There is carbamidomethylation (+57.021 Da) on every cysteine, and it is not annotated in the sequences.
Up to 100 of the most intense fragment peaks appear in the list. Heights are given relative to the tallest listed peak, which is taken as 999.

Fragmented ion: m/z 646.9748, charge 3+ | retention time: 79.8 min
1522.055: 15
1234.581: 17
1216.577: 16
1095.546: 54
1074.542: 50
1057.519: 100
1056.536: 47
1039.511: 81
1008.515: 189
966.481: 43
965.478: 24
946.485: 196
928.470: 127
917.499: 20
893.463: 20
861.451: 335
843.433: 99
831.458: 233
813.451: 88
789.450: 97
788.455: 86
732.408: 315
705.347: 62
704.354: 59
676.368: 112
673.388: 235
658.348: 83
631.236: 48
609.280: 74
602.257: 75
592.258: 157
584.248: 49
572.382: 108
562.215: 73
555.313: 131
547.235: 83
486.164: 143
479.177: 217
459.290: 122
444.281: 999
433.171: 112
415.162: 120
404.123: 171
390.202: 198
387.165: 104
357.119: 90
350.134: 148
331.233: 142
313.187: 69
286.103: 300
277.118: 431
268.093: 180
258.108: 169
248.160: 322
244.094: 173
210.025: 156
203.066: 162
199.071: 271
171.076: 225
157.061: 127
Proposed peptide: SDFELLCQDGTTQPVTK
Estimated confidence: 99%
Modified residues: only the fixed ones
Molecular formula: C82H131N21O31S
Calculated monoisotopic mass: 1937.9041 Da
Error: -0.8 ppm
Intensity explained: 43%
Specificity: one end was not made by the enzyme
Ions assigned:
b2+: 203.066
y2+: 248.160
b3+: 350.134
internal-FEL: 390.202
internal-CQD: 404.123
y4+: 444.281
b4+: 479.177
y5-NH3+: 555.313
b5+: 592.258
y11-NH3++: 609.280
y6+: 673.388
b6+: 705.347
y8-H2O+: 813.451
y8+: 831.458
y9-H2O+: 928.470
y9+: 946.485
y10-H2O+: 1056.536
y10-NH3+: 1057.519
y10+: 1074.542
y11+: 1234.581

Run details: The origin of the sample is Salmo salar. Conditions of this sample: material: blood plasma. For digestion, trypsin was used. Spectra from Q Exactive.